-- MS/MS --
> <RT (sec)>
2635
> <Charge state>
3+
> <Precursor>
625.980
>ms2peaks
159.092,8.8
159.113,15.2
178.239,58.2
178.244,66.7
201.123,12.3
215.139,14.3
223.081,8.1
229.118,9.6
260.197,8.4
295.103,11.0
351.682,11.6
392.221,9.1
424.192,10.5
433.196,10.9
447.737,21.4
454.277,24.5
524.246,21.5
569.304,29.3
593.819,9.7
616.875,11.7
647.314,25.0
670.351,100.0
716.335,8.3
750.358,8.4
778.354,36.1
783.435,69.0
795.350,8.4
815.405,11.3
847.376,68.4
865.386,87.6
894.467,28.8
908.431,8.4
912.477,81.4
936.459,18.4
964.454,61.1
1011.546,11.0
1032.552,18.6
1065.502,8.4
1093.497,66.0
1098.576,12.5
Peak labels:
260.197 y2 +IK
454.277 y4 +GH
569.304 y5 +D
670.351 y6 +T
783.435 y7 +L
392.221 y7++
912.477 y8 +E
1011.546 y9 +V
1098.576 y10 +S
229.118 b2 +DL
647.314 b5 +RDF
778.354 b6 +M
865.386 b7 +S
433.196 b7++
964.454 b8 +V
1093.497 b9 +E
894.467 y8-H2O
447.737 y8-H2O++
815.405 y14-H2O++
847.376 b7-H2O
424.192 b7-H2O++
201.123 a2
750.358 a6
936.459 a8
1065.502 a9
215.139 int LT
Proposed sequence: DLRDFMSVELTDGHIK
How sure: confident
Molecular formula: C81H130N22O27S | Monoisotopic mass: 1874.9196 Da | Bonds covered: 10 of 15 | Source protein: Laminin subunit alpha-2 (LAMA2, P24043) | Protein positions: 2384-2399 | Taxon: Homo sapiens | Observed mass: 1874.918 Da

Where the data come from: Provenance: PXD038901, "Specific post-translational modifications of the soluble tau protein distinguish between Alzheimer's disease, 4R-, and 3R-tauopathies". This one is from Homo sapiens. Sample conditions: material: post mortem brain cortex. For digestion, trypsin was used. Instrument: Orbitrap Fusion Lumos; fragmentation: HCD.